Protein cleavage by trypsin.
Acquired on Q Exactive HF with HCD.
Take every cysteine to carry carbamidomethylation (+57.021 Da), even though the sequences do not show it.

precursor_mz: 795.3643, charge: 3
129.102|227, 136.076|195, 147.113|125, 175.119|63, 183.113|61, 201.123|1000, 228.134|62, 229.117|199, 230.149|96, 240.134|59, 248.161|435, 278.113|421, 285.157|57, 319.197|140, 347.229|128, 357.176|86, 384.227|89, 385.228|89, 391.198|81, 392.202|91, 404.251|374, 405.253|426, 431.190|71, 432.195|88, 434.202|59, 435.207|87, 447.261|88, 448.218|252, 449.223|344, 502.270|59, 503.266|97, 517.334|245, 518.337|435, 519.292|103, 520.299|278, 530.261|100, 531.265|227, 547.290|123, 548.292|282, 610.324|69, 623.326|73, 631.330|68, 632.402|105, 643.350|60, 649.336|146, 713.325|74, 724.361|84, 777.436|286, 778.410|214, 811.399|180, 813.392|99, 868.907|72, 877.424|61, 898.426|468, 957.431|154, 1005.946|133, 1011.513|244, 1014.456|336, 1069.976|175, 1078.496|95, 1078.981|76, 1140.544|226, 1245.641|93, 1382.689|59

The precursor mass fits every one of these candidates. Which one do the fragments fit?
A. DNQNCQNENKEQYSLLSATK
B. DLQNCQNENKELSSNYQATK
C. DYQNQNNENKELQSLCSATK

The answer is B. Matching b and y ions: 4 for A, 18 for B and 4 for C.

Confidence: 0.99
Explained peaks: 201.123: a2, 898.426: y8, 248.161: y2, 278.113: internal-NY, 1014.456: y17++, 1011.513: y9, 129.102: y1-H2O, 1140.544: y10, 229.117: b2, 136.076: immonium Y, 811.399: y7, 1069.976: y18-NH3++, 957.431: y16++, 319.197: y3, 1005.946: y17-NH3++, 147.113: y1, 813.392: y14++, 230.149: y2-H2O, 1078.496: y18++, 447.261: y4, 357.176: b3, 724.361: y6, 868.907: y15-NH3++, 610.324: y5, 877.424: y15++, 1382.689: y12